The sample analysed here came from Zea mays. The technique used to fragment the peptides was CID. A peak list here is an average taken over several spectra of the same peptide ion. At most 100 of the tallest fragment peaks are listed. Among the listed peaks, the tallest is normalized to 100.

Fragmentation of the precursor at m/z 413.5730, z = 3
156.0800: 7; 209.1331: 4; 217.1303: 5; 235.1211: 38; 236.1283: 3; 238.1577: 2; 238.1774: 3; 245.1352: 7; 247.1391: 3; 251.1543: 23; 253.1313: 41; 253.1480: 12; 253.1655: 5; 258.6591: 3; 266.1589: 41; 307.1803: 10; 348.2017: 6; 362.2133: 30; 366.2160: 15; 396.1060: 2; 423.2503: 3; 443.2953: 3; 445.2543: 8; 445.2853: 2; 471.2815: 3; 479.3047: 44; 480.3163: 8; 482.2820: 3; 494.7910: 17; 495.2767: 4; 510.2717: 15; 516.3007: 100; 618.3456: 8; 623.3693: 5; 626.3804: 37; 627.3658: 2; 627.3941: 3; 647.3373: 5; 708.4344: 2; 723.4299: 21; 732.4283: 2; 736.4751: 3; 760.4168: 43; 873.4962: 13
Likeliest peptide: IHPPAPFLLPH
Reliability: moderate, 65%
Other contenders: LHPPAPFLLPH (very weak, 35%)
Assigned peaks under the best match: 156.0800 -> y1; 235.1211 -> y2-H2O; 236.1283 -> y2-H2O 13C; 245.1352 -> PF internal; 251.1543 -> b2; 253.1313 -> y2; 258.6591 -> b5++; 307.1803 -> b6++; 348.2017 -> b3; 362.2133 -> y6++; 366.2160 -> y3; 445.2543 -> b4; 479.3047 -> y4; 480.3163 -> y4 13C; 494.7910 -> y9++; 510.2717 -> PPAPF internal; 516.3007 -> b5; 623.3693 -> PPAPFL internal; 626.3804 -> y5; 627.3941 -> y5 13C; 723.4299 -> y6; 732.4283 -> a7; 760.4168 -> b7; 873.4962 -> b8